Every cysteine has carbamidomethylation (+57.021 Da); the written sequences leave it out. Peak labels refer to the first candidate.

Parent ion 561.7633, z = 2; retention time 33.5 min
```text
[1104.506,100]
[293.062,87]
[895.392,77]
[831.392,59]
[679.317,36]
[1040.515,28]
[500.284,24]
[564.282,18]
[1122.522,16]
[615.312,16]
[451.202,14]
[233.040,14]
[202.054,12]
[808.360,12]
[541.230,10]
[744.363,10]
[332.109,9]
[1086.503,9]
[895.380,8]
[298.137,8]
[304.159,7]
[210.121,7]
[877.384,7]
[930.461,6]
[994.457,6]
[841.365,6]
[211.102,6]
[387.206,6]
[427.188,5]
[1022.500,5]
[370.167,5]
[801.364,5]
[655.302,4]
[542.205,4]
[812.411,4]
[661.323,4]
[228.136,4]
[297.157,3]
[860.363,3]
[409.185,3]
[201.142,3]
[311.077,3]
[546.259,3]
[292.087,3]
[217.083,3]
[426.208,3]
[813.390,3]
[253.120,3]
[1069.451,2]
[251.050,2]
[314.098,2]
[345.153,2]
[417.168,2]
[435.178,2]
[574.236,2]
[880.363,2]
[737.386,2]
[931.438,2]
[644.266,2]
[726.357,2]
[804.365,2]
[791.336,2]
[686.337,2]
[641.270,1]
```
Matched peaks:
y2 +ER 304.16
y3 +M[Oxidation] 451.20
y4 +L 564.28
y5 +D 679.32
y6 +E 808.36
y7 +S 895.38
y8 +V 994.46
b2 +QV 228.14
y4-CH4SO 500.28
y5-CH4SO 615.31
y6-CH4SO 744.36
y6-NH3 791.34
y7-CH4SO 831.39
y7-H2O 877.38
y8-CH4SO 930.46
b2-H2O 210.12
b3-H2O 297.16
b3-NH3 298.14
b4-H2O 426.21
b4-NH3 427.19
b5-H2O 541.23
b5-NH3 542.21
b6-NH3 655.30
b7-H2O 801.36
precursor 1122.52
internal SED-H2O 314.10
internal SED 332.11
Match: QVSEDLM[Oxidation]ER
Confidence: secure
Could also be: n/a
Calculated mass: 1121.5023 Da
Backbone bonds with an ion: 7 of 8
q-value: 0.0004
Measured neutral mass: 1121.512 Da
Stretches of unproven order: E8-R9

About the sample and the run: The sample comes from Xenopus laevis. Formaldehyde cross-linked nuclei, sonication, immunoprecipitation with anti-Plk1 or pre-immune serum on protein A Sepharose, short SDS-PAGE, in-gel trypsin digestion; nanoRSLC C18 75 cm, 180 min gradient, TripleTOF 4600, DDA top 20 CID. Recorded for this sample: material: chromatin immunoprecipitate from sperm nuclei replicated in egg extract; extract: formaldehyde cross-linked chromatin immunoprecipitation, in-gel tryptic digest. Cleaved with trypsin. These spectra were measured on TripleTOF 4600.